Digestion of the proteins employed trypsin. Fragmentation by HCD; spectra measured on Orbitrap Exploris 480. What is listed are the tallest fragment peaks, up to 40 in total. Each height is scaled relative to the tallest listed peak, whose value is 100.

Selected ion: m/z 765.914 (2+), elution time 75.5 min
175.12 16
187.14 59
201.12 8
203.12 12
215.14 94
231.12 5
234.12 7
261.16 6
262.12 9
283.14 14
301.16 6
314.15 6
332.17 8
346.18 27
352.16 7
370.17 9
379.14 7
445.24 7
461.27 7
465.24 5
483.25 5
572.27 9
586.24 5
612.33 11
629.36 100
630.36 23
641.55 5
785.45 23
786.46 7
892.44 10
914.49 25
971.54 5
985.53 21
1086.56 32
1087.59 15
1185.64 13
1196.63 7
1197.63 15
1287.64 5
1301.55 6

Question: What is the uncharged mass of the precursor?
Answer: The m/z less the proton mass (1.00728), all multiplied by 2, is 1529.813 Da.

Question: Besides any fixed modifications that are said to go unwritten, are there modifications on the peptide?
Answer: The answer is no.

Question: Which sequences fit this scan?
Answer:
1. TLMVTAEGVPANSIK (firm)

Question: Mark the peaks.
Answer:
- 187.14: a2+
- 201.12: VT internal
- 203.12: MV-CO internal
- 215.14: b2+
- 231.12: MV internal
- 283.14: PAN internal
- 314.15: MVT-H2O internal
- 332.17: MVT internal
- 346.18: b3+
- 370.17: PANS internal
- 445.24: b4+
- 461.27: y4+
- 483.25: PANSI internal
- 612.33: y6-NH3+
- 629.36: y6+
- 785.45: y8+
- 914.49: y9+
- 985.53: y10+
- 1086.56: y11+
- 1185.64: y12+

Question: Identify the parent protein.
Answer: BON domain-containing protein (Rmet_3428, Q1LHS6), residues 150 to 164.

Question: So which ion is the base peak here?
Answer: At m/z 629.36: y6+, corresponding to the last 6 residues (PANSIK), charge 1+.

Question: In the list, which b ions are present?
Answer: b2, b3 and b4.

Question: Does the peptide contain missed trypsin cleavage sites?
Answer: It has none.